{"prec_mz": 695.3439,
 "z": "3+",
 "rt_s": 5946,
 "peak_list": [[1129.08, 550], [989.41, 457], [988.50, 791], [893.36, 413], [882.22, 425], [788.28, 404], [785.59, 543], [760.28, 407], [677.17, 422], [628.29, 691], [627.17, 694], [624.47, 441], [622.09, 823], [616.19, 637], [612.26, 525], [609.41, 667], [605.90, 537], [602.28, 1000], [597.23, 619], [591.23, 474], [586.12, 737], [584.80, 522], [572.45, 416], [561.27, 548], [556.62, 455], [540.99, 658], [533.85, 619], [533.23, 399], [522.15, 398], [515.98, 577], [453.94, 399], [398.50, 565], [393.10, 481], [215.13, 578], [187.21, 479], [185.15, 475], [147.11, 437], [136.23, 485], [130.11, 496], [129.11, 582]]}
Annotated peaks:
- y5, 602.28
- b8, 988.50
- b5, 627.17
- a1 or y1-18, 129.11
- b8 iso1, 989.41
- y1, 147.11
Putative peptide: RIQQTFVDVNNS(ph)PNMLK
Est. probability: 99%
Calculated mass: 2082.9922 Da | Precursor mass error: +8.5 ppm | Cleavages seen: 4 of 16 | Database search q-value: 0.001 | Source protein: Assembly-complementing factor 4 (ACF4, P47129) | Species: Saccharomyces cerevisiae | Order taken from the database: R1-T5, F6-D8, V9-S12, P13-L16

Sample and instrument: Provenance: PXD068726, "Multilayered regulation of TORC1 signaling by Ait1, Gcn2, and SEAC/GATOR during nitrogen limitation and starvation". Taxonomy: Saccharomyces cerevisiae. Peptides were produced with trypsin as the protease. Spectrometer: Orbitrap Fusion Lumos. Fragment m/z values are accurate only to about 0.5.